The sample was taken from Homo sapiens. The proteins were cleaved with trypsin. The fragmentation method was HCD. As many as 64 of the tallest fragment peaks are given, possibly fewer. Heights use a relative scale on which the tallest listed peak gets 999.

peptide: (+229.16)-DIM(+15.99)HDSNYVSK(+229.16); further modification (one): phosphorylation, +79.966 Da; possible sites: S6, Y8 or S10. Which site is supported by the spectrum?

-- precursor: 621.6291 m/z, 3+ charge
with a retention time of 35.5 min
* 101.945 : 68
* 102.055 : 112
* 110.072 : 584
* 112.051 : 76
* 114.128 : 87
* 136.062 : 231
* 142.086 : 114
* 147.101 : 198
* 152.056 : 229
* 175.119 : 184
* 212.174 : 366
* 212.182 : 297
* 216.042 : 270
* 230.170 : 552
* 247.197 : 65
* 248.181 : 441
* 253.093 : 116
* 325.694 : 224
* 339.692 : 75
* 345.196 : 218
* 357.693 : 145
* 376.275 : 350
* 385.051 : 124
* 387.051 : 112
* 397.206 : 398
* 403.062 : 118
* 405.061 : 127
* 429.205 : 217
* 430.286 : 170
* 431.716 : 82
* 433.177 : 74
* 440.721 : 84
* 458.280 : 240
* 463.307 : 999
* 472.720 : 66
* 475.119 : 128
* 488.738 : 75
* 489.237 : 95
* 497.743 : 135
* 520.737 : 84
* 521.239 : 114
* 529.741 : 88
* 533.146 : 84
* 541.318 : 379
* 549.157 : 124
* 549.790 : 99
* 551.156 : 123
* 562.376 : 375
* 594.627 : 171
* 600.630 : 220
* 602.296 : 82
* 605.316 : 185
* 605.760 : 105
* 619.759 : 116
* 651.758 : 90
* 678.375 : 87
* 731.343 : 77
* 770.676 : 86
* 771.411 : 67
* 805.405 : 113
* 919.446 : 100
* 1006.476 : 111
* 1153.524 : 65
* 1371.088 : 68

Modified at Y8: (+229.16)-DIM(+15.99)HDSNY(+79.97)VSK(+229.16). Y8, not S6, is consistent with b7^2+ at 529.741, y4 at 805.405 and y5 at 919.446. Take y2 at 463.307 and y3 at 562.376: this evidence fits Y8 and not S10.

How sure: 99%
Peak labels: imm. H at 110.07 | imm. Y(ph) at 216.04 | whole tag at 230.17 | b1 at 345.20 | y1 at 376.28 | b5^2+ at 429.21 | a2 at 430.29 | b2 at 458.28 | y2 at 463.31 | b6^2+ at 472.72 | b7-18^2+ at 520.74 | b7^2+ at 529.74 | b3-64 at 541.32 | y3 at 562.38 | b3 at 605.32 | b4-64 at 678.38 | y4 at 805.41 | y5 at 919.45 | y6 at 1006.48